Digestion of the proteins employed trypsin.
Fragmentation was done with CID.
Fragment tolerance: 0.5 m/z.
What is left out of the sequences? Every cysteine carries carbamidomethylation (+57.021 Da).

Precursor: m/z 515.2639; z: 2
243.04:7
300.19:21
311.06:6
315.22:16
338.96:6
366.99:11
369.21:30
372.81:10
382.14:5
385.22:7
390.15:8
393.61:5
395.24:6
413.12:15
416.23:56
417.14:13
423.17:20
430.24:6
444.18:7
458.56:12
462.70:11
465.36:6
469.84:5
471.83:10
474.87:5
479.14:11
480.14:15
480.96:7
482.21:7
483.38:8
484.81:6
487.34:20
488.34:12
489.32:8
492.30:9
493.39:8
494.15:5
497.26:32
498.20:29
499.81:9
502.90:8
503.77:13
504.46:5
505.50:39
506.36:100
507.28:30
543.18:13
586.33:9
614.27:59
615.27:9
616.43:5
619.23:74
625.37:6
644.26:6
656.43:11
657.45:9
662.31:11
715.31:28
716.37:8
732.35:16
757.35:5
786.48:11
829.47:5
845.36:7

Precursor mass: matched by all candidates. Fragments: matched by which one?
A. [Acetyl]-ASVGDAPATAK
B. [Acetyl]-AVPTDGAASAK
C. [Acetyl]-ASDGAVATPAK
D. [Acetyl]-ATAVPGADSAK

Selected: C, [Acetyl]-ASDGAVATPAK. Counting the matched b and y ions gives 7 for A, 3 for B, 12 for C and 4 for D.

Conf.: confident, 99%
Marked peaks: 315.22 = y3, 416.23 = y4, 417.14 = y4 isotope, 444.18 = b5, 487.34 = y5, 506.36 = parent-H2O 2+, 543.18 = b6, 586.33 = y6, 614.27 = b7, 615.27 = b7 isotope, 715.31 = b8, 716.37 = b8 isotope, 829.47 = y9